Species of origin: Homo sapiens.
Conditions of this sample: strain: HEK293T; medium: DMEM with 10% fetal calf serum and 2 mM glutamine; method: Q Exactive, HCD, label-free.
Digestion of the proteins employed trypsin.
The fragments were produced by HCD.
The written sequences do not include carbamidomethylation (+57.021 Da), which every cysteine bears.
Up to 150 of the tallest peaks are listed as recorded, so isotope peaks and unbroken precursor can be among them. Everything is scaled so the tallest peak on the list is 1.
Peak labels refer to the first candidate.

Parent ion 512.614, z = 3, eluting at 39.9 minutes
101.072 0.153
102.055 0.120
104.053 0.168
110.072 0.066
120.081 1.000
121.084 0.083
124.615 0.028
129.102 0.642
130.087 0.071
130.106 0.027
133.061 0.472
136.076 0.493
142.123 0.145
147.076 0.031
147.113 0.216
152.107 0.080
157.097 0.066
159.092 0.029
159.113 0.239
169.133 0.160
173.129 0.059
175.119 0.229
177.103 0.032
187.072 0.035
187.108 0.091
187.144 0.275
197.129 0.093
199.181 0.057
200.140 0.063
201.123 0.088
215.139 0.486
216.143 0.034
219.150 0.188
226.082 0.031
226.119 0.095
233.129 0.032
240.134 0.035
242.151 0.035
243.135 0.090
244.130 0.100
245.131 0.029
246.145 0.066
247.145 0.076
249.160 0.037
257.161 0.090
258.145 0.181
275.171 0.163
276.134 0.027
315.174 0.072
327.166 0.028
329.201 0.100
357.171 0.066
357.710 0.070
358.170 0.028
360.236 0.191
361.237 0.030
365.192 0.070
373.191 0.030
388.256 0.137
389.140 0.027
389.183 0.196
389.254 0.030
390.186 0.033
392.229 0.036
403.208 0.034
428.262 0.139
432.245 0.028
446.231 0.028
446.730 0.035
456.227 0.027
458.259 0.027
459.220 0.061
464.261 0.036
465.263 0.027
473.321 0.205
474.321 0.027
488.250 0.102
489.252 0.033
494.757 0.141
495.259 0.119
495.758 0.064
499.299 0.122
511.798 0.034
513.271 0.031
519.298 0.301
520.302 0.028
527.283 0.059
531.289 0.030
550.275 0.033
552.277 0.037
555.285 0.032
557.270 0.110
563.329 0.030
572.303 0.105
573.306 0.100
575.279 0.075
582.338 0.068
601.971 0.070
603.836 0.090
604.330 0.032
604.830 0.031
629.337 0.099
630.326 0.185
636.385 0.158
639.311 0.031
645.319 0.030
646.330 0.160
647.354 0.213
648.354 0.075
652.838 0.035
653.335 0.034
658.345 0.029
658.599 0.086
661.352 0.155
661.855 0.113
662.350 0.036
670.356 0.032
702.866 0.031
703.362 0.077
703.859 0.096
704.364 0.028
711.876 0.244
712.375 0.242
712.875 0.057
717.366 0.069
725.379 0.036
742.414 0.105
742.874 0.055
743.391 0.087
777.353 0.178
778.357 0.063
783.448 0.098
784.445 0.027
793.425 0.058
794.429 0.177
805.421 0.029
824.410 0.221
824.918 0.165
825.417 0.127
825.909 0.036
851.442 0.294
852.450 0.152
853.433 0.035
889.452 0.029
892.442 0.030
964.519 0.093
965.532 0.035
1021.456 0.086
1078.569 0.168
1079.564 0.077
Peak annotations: 101.072 = Imm-Q | 104.053 = Imm-M | 120.081 = Imm-F | 121.084 = Imm-F isotope | 129.102 = y1-H2O | 130.087 = y1-NH3 | 130.106 = y1-H2O isotope | 147.113 = y1 | 187.144 = a2 | 197.129 = b2-H2O | 215.139 = b2 | 216.143 = b2 isotope | 257.161 = y2-H2O | 258.145 = y2-NH3 | 275.171 = y2 | 358.170 = int DKN | 373.191 = int QML | 388.256 = y3 | 458.259 = b4 | 459.220 = int TDKN | 519.298 = y4 | 520.302 = y4 isotope | 555.285 = b5-NH3 | 572.303 = b5 | 603.836 = y10(2+) | 630.326 = y5-NH3 | 647.354 = y5 | 648.354 = y5 isotope | 652.838 = y11-NH3(2+) | 653.335 = y11-NH3(2+) isotope | 661.352 = y11(2+) | 661.855 = y11(2+) isotope | 702.866 = y12-H2O(2+) | 703.362 = y12-NH3(2+) | 703.859 = y12-NH3(2+) isotope | 704.364 = y12-NH3(2+) 2nd isotope | 711.876 = y12(2+) | 712.375 = y12(2+) isotope | 712.875 = y12(2+) 2nd isotope | 725.379 = b7-NH3 | 742.414 = b7 | 794.429 = y6 | 851.442 = y7 | 852.450 = y7 isotope | 964.519 = y8 | 1078.569 = y9 | 1079.564 = y9 isotope
Possible sequences:
1. LTDKNLGFQMLQK (confidence 0.99)
Modified residues: none
Chemical formula: C68H114N18O20S
Calculated monoisotopic mass: 1534.8177 Da
Explained intensity: 46%
Bonds covered: 12 of 12
Source protein: SURP and G-patch domain-containing protein 2 (SUGP2, Q8IX01)